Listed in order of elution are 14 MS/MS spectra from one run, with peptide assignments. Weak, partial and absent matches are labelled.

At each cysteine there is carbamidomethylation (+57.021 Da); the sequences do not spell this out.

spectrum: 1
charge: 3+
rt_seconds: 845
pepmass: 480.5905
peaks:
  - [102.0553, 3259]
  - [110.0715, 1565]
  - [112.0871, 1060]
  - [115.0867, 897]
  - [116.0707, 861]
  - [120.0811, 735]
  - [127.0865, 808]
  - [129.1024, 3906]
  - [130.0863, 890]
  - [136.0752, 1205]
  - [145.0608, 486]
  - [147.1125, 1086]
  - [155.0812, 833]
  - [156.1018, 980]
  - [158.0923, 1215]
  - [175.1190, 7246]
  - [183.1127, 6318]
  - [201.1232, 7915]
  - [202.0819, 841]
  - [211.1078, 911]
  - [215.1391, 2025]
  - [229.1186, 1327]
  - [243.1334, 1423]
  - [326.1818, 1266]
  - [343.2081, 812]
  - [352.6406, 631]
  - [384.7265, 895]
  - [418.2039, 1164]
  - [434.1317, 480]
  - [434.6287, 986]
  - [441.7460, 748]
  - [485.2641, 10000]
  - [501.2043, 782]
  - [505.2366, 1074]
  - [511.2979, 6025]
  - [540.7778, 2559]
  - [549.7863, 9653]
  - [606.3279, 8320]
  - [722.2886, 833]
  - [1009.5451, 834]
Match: EVLESNTRPAPAR (0.99)
Backbone bonds with an ion: 8 of 12
Source protein: Large ribosomal subunit protein uL10-like insertion domain-containing protein (PTTT1_LOCUS16988, A0A8J9X1H6)
Peak annotations: 485.26 y9^2+, 549.79 y10^2+, 606.33 y11^2+, 201.12 a2, 175.12 y1, 511.30 y5, 102.06 a1, 215.14 int(LE-CO), 243.13 int(LE), 229.12 b2, 326.18 y3-NH3, 158.09 y1-NH3, 112.09 immonium R-NH3, 211.11 b2-H2O, 384.73 y7^2+, 202.08 int(SN), 343.21 y3, 441.75 y8^2+

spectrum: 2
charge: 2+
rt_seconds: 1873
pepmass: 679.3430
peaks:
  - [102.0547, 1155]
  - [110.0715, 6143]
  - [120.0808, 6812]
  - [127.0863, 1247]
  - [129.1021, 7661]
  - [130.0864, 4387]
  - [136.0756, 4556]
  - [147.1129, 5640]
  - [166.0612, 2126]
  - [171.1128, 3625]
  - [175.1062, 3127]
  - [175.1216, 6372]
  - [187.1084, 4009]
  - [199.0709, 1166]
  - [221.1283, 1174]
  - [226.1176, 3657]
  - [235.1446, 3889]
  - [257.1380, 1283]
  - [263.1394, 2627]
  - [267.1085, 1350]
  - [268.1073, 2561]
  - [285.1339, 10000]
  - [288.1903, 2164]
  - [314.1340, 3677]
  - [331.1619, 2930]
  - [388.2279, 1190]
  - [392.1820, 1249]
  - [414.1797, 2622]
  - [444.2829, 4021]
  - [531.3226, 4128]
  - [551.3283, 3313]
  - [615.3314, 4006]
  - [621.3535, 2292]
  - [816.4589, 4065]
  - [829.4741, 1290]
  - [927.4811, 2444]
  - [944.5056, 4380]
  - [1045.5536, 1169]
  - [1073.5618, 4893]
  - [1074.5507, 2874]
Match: FHEQGLDATLAR (0.90)
Backbone bonds with an ion: 5 of 11
Source protein: Uncharacterized protein (PHATRDRAFT_44393, B7FTY3)
Peak annotations: 285.13 b2, 120.08 immonium F, 175.12 y1, 110.07 immonium H, 1073.56 y10, 944.51 y9, 531.32 y5, 816.46 y8, 414.18 b3, 927.48 y9-NH3, 257.14 a2, 102.05 immonium E

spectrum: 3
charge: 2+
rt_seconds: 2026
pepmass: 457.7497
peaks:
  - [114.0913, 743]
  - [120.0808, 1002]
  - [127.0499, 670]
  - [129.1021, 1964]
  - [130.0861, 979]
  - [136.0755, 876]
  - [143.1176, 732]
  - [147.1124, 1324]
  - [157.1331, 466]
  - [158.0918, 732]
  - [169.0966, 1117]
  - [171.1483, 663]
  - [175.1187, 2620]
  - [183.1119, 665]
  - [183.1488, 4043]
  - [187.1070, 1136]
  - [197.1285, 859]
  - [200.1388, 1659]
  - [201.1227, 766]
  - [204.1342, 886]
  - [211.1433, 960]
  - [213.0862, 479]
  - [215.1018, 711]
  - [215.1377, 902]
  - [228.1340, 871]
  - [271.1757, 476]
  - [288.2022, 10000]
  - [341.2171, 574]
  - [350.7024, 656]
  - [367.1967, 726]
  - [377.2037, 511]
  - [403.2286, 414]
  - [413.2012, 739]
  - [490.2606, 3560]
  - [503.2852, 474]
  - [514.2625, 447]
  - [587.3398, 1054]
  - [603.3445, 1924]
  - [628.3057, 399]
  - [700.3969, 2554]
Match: VDPISDIR (0.99)
Backbone bonds with an ion: 6 of 7
Source protein: Uncharacterized protein (PHATRDRAFT_48661, B7G814)
Peak annotations: 288.20 y2, 183.15 int(PI-CO), 490.26 y4, 175.12 y1, 700.40 y6, 603.34 y5, 187.11 a2, 211.14 int(PI), 201.12 int(IS), 413.20 int(DPIS), 158.09 y1-NH3, 215.10 b2, 183.11 int(IS-H2O), 350.70 y6^2+, 213.09 int(DP), 271.18 y2-NH3, 403.23 y3

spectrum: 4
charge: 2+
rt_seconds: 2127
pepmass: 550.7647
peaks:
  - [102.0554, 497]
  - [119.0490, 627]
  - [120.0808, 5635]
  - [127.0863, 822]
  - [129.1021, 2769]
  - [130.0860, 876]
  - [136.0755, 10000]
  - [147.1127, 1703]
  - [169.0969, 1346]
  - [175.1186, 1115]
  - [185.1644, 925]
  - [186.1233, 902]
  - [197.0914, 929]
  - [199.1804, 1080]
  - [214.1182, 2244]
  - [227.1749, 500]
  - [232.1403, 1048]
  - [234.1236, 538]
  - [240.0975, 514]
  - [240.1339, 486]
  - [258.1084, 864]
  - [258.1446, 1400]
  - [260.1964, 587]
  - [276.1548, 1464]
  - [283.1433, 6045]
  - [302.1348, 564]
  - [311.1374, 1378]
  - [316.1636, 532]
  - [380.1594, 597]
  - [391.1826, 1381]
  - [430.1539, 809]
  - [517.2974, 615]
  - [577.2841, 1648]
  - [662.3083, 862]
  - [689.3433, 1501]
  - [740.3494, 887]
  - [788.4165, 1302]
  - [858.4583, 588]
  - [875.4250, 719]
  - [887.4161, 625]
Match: VNFYSVDEK (0.99)
Backbone bonds with an ion: 6 of 8
Source protein: Purine permease (PHATRDRAFT_52619, B7GBV6)
Peak annotations: 136.08 immonium Y, 283.14 int(FY-CO), 120.08 immonium F, 129.10 y1-H2O, 214.12 b2, 147.11 y1, 577.28 y5, 276.15 y2, 258.14 y2-H2O, 391.18 y3, 311.14 int(FY), 197.09 b2-NH3, 186.12 a2, 740.35 y6, 130.09 y1-NH3, 887.42 y7, 302.13 int(SVD), 102.06 immonium E

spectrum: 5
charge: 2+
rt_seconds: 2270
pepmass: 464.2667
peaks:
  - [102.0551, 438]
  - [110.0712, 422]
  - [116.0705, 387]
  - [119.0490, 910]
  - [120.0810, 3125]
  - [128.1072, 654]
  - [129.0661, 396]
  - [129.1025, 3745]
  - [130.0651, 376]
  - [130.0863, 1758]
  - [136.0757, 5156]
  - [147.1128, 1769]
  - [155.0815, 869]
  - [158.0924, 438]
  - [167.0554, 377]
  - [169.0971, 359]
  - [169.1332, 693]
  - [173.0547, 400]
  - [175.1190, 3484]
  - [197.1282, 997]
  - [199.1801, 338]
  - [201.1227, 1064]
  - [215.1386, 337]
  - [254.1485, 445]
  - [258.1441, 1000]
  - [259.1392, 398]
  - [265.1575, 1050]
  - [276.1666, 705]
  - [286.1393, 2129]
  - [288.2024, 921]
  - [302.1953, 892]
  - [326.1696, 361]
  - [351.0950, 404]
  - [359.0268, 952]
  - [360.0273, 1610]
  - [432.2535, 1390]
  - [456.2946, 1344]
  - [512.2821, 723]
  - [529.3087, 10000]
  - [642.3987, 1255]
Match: GDILPGVTR (0.99)
Backbone bonds with an ion: 6 of 8
Source protein: Branched-chain-amino-acid aminotransferase (PHATRDRAFT_43697, B7FT57)
Peak annotations: 529.31 y5, 175.12 y1, 286.14 b3, 432.25 y4, 642.40 y6, 201.12 int(VT), 265.16 y5^2+, 258.14 a3, 155.08 int(PG), 512.28 y5-NH3, 276.17 y2, 254.15 int(PGV), 158.09 y1-NH3, 173.05 b2, 259.14 y2-NH3

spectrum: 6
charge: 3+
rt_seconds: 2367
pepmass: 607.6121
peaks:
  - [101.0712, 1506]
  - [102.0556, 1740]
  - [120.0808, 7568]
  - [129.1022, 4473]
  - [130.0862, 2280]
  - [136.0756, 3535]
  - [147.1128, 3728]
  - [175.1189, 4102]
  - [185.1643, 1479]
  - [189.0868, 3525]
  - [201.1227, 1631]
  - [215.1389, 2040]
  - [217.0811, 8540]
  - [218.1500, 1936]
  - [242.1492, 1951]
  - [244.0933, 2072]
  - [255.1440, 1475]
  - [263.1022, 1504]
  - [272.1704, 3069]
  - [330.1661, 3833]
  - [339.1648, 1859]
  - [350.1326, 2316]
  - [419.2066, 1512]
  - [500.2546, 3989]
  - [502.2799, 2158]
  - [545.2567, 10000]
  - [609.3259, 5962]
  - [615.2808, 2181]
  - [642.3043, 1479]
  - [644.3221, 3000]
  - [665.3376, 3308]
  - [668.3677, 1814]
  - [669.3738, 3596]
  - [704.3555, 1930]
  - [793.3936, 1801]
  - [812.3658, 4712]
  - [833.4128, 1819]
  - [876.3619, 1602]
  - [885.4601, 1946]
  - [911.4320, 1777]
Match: FDDNAAVIVNM[Oxidation]DNNPR (0.90)
Backbone bonds with an ion: 7 of 15
Source protein: Large ribosomal subunit protein uL14c (rpl14, A0T0I9)
Peak annotations: 120.08 immonium F, 812.37 y7-CH4SO, 175.12 y1, 500.25 y4, 665.34 y12^2+, 272.17 y2, 350.13 a3, 615.28 y5, 242.15 int(AAV), 911.43 y8-CH4SO, 876.36 y7, 263.10 b2, 255.14 y2-NH3

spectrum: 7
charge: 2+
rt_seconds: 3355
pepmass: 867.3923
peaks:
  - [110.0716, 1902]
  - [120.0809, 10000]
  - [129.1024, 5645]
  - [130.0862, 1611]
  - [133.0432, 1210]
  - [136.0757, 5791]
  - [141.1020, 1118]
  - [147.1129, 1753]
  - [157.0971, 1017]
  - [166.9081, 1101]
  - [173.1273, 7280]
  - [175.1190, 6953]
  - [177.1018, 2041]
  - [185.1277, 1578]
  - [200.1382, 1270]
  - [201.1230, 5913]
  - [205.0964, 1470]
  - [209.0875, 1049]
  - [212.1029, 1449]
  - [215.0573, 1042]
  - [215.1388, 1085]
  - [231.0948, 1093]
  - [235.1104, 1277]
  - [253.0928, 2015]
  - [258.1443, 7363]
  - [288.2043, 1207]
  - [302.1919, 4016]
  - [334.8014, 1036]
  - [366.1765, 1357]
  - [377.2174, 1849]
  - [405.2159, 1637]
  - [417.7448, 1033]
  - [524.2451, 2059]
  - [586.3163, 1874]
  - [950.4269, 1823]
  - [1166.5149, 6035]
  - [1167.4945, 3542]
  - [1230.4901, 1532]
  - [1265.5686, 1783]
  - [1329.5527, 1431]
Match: SLGFVTDM[Oxidation]NQTSFDR (0.90)
Backbone bonds with an ion: 6 of 14
Source protein: Biotin carboxylase (ACC2, B7GEB5)
Peak annotations: 120.08 immonium F, 258.14 b3, 173.13 a2, 175.12 y1, 201.12 b2, 524.25 y4, 177.10 int(GF-CO), 377.22 a4, 950.43 y8-CH4SO, 1265.57 y11-CH4SO, 405.22 b4, 1230.49 y10, 205.10 int(GF), 1329.55 y11

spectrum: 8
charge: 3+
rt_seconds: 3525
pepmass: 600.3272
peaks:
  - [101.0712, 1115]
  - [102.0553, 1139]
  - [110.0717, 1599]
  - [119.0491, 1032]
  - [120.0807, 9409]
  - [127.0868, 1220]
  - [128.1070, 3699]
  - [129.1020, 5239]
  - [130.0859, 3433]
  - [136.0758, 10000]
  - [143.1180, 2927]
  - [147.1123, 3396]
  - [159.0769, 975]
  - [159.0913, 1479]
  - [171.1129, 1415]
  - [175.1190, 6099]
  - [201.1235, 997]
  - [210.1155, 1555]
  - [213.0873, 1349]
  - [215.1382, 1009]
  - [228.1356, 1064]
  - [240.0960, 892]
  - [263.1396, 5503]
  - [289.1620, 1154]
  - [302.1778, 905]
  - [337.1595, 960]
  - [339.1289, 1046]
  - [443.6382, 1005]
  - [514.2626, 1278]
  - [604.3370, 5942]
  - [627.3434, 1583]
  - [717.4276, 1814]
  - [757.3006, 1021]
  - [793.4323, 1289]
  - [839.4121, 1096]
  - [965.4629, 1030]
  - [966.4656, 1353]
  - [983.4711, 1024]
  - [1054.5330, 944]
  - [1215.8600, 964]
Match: RIEDIPDGSVIGTASLR (0.90)
Backbone bonds with an ion: 7 of 16
Source protein: Porphobilinogen deaminase, chloroplastic (PTTT1_LOCUS54484, A0A8J9TGU4)
Peak annotations: 175.12 y1, 604.34 y6, 717.43 y7, 627.34 b5, 966.47 b9-NH3, 514.26 b4, 127.09 b2-NH3^2+, 102.06 immonium E, 839.41 b7, 965.46 b9-H2O, 983.47 b9

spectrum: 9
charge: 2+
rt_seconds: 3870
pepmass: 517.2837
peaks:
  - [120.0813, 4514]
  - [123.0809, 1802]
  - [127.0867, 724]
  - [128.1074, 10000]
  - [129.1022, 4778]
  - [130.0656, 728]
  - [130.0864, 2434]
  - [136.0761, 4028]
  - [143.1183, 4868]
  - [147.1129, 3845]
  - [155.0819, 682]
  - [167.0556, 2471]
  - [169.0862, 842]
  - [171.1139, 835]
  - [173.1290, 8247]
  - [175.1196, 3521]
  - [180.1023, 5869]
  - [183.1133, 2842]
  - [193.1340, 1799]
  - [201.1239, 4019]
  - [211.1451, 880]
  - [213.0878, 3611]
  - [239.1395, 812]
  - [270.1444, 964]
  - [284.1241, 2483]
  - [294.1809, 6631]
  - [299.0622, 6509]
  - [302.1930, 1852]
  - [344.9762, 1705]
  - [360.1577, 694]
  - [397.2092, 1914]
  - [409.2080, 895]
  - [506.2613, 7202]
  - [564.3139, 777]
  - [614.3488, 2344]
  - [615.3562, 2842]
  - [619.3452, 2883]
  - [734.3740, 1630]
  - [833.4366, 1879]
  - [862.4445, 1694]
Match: VTVDLPDFK (0.99)
Backbone bonds with an ion: 7 of 8
Source protein: AAA+ ATPase domain-containing protein (PHATRDRAFT_17504, B7FPI1)
Peak annotations: 173.13 a2, 506.26 y4, 294.18 y2, 129.10 y1-H2O, 120.08 immonium F, 201.12 b2, 147.11 y1, 213.09 int(PD), 619.35 y5, 183.11 b2-H2O, 130.09 y1-NH3, 397.21 b4-H2O, 833.44 y7, 734.37 y6, 409.21 y3, 211.15 int(LP), 360.16 int(PDF)

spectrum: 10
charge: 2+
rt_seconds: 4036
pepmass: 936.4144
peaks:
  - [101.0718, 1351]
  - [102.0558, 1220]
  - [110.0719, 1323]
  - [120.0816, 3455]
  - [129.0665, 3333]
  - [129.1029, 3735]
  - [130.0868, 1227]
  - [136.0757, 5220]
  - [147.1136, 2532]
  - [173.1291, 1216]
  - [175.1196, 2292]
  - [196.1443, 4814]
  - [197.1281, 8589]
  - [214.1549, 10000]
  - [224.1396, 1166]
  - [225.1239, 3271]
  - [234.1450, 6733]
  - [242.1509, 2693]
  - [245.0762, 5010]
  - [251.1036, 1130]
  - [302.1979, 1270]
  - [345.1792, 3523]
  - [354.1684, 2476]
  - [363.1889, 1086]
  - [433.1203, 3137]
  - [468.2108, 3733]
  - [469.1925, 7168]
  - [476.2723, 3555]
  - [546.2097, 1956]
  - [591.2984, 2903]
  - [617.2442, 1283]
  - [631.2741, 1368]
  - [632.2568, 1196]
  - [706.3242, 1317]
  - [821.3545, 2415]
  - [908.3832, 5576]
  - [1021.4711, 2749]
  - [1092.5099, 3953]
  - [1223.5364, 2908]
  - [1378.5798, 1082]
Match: QIEDYMALSDDDLESK (0.99)
Backbone bonds with an ion: 12 of 15
Source protein: Thioredoxin domain-containing protein (PTTT1_LOCUS926, A0A8J9T430)
Peak annotations: 214.15 a2, 469.19 b4-NH3, 234.15 y2, 908.38 y8, 136.08 immonium Y, 245.08 int(ED), 1092.51 y10, 129.10 y1-H2O, 468.21 b4-H2O, 476.27 y4, 345.18 y3-H2O, 225.12 b2-NH3, 433.12 int(SDDD), 1223.54 y11, 591.30 y5, 1021.47 y9, 242.15 b2, 147.11 y1, 354.17 b3-NH3, 821.35 y7, 631.27 b5-H2O, 101.07 a1, 706.32 y6, 130.09 y1-NH3, 102.06 immonium E, 632.26 b5-NH3, 224.14 b2-H2O, 363.19 y3

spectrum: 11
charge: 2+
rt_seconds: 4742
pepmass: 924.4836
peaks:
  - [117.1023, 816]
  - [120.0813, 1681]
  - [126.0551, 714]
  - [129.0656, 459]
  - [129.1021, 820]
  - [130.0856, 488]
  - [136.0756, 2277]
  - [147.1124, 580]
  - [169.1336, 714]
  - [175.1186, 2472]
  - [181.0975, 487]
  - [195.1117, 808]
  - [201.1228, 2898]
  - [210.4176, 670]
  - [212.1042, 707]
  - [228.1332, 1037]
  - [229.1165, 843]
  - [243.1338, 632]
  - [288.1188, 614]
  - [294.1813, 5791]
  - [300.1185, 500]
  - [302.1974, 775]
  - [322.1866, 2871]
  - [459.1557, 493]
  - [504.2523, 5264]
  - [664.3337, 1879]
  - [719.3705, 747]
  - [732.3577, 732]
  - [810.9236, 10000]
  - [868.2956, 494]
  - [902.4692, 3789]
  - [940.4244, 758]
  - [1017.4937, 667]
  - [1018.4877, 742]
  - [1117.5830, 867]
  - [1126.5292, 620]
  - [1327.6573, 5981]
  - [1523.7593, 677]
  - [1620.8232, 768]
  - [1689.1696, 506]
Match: VQPPVPNVDGLLDGGASGR (0.90)
Backbone bonds with an ion: 8 of 18
Source protein: Coatomer subunit alpha (PHATRDRAFT_21929, B7G4Z7)
Peak annotations: 810.92 y17^2+, 1327.66 y14, 294.18 int(PPV), 504.25 y6, 902.47 y10, 201.12 int(LD-CO), 175.12 y1, 664.33 y14^2+, 228.13 b2, 229.12 int(LD), 195.11 int(PP), 1620.82 y17, 732.36 y8, 212.10 int(PN), 1523.76 y16, 1017.49 y11, 129.07 int(GA)

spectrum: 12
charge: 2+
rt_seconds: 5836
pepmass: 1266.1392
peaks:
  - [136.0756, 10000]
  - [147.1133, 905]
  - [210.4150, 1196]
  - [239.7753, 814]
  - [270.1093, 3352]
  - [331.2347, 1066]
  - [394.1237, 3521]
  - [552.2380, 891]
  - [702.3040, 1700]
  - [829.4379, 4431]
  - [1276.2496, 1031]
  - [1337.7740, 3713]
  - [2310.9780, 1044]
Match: DDYVPGDIGFDPLGLKPSDAQALK (0.60); else another sequence or form (0.40)
Peak annotations: 136.08 immonium Y, 829.44 y8, 1337.77 y13, 394.12 b3, 270.11 int(PGD), 331.23 y3, 147.11 y1

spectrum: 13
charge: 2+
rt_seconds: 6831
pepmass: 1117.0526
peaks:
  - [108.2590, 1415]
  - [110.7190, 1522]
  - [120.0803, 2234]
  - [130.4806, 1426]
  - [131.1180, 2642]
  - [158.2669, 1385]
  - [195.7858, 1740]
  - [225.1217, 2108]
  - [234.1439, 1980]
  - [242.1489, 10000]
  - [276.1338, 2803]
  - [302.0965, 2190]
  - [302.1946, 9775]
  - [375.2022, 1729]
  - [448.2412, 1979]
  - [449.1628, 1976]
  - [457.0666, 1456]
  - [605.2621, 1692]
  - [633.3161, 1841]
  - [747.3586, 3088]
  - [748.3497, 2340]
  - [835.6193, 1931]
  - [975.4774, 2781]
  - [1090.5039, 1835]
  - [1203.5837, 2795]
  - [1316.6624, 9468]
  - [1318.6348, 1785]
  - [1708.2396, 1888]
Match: IQADDFQVLLDDINNADVSK (0.90)
Backbone bonds with an ion: 9 of 19
Source protein: AAA+ ATPase domain-containing protein (PHATRDRAFT_42728, B7FPB9)
Peak annotations: 242.15 b2, 1316.66 y12, 747.36 y7, 276.13 int(FQ), 1203.58 y11, 975.48 y9, 120.08 immonium F, 302.10 int(ADD), 225.12 b2-NH3, 234.14 y2, 448.24 y4, 449.16 int(ADDF), 633.32 y6, 1090.50 y10, 375.20 int(FQV)

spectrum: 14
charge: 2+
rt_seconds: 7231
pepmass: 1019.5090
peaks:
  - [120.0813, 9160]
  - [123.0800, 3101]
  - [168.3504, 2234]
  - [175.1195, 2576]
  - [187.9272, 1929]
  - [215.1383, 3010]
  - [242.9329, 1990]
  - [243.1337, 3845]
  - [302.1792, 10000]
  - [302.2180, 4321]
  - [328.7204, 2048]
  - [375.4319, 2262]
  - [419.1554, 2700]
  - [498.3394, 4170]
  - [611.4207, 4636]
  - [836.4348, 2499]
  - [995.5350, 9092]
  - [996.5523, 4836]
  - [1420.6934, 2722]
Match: ELLDFYDFPGDDIPIIR (0.90)
Backbone bonds with an ion: 6 of 16
Source protein: Elongation factor Tu, chloroplastic (TufA, B7GA11)
Peak annotations: 120.08 immonium F, 995.54 y9, 611.42 y5, 498.34 y4, 243.13 b2, 215.14 a2, 1420.69 y12, 175.12 y1

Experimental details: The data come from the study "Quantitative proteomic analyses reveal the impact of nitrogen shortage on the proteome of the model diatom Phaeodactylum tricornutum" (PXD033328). Biological source: Phaeodactylum tricornutum. Recorded for this sample: strain: Pt1 CCMP2561; material: cells; time: 7 days. The digest was prepared with trypsin. Run on Q Exactive HF, fragmented with HCD.